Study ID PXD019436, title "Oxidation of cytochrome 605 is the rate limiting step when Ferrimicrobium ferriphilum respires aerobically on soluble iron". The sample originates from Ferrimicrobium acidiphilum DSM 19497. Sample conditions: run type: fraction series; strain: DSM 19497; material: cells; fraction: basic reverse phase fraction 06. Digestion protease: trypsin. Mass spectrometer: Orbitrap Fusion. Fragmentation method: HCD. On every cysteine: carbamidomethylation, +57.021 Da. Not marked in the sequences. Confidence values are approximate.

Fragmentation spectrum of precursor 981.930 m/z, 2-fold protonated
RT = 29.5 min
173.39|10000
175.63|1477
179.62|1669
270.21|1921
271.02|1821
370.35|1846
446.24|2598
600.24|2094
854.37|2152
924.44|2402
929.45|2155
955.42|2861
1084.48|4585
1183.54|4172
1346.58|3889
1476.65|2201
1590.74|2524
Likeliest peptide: TGSQNEYVETFTCPSSR - 0.90
Modifications: only the fixed ones; Elemental formula: C81H123N23O32S; Theoretical neutral mass: 1961.8425 Da; Backbone bonds with an ion: 6 of 16; Protein match: DUF4232 domain-containing protein (FEAC_09000, A0A0D8FWI2); Protein positions: 98-114; Measured neutral mass: 1961.845 Da
Identified fragments: {"y4+": 446.24, "b6-NH3+": 600.24, "y7+": 854.37, "y8+": 955.42, "y9+": 1084.48, "y10+": 1183.54, "y11+": 1346.58}